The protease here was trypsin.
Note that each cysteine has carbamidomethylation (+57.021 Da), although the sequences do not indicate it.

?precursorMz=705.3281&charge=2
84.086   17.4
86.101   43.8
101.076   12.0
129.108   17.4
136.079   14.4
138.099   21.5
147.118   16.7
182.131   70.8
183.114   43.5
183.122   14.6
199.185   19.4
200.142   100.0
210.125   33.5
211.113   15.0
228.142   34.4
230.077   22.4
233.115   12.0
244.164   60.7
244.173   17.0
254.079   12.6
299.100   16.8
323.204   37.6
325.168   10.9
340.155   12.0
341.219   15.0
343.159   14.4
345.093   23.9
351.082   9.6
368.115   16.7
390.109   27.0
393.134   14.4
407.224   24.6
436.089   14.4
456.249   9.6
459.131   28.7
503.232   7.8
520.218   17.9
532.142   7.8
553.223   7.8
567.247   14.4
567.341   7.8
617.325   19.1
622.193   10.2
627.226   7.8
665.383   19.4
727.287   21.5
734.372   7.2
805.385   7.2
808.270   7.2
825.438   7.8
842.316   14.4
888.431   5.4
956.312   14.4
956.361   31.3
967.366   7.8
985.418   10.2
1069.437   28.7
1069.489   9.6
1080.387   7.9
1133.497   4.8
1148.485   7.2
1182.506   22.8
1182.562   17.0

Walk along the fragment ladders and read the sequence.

Neutral precursor mass: 1408.642 Da, from m/z 705.3281 at charge 2+.

y series, C-terminal residue first, counted from water plus a proton (19.018):
y2 244.164: +225.146 = a gap consistent with K + P
y3 407.224: +163.060 = Y
y4 567.247: +160.023 = C(+57.02)
y5 727.287: +160.040 = C(+57.02)
y6 842.316: +115.029 = D
y7 956.361: +114.045 = N
y8 1069.437: +113.076 = L/I
y9 1182.506: +113.069 = L/I
MH+ - last y ion: 227.14 = a gap consistent with A + R, or L/I + N, or Q + V

Combined: [227.14 Da]LLNDCCY[225.146 Da]. These steps give only the mass of each gap. Any L could be I.

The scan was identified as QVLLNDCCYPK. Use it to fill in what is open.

The gap of 227.14 is QV, calculated 227.127.
The gap of 225.146 is PK, calculated 225.148.
Total: 1408.648 Da calculated, 1408.642 Da from the precursor.

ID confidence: very high, 99%
Annotated peaks: 200.142 a2, 210.125 b2-H2O, 244.164 y2, 323.204 b3-H2O, 341.219 b3, 343.159 LND internal, 407.224 y3, 567.247 y4, 727.287 y5, 842.316 y6, 956.361 y7, 985.418 b8-H2O, 1069.437 y8, 1148.485 b9-H2O, 1182.506 y9